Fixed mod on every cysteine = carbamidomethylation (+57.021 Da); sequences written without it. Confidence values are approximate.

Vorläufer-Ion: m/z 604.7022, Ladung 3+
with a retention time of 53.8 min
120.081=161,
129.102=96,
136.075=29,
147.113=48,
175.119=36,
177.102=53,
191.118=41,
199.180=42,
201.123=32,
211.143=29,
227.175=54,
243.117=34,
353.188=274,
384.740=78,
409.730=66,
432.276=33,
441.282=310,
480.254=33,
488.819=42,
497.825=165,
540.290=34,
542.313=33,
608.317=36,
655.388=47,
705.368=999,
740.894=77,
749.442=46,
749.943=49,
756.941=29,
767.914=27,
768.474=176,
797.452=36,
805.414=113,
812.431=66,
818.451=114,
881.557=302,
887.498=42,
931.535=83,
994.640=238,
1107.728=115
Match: QVRATVLLLLPQAFSR
Certainty: very strong, 98%
PTMs: none; Chemical formula: C83H142N24O21; Intensity explained: 80%; Backbone bonds with an ion: 8 of 15; Measured neutral mass: 1811.085 Da
Marked peaks:
- y1, 175.119
- y4, 480.254
- y5, 608.317
- y6, 705.368
- y6^2+, 353.188
- y7, 818.451
- y7^2+, 409.730
- y8, 931.535
- b6, 655.388
- b7, 768.474
- b7^2+, 384.740
- b8, 881.557
- b8^2+, 441.282
- b9, 994.640
- b9^2+, 497.825
- b10, 1107.728
- b8-H2O^2+, 432.276
- b9-H2O^2+, 488.819
- internal-LL-CO, 199.180
- internal-TV, 201.123
- internal-LP, 211.143
- internal-LL, 227.175
- immonium F, 120.081

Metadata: Recorded for this sample: run type: standard. Dissociation method: HCD. The peptides are synthetic standards.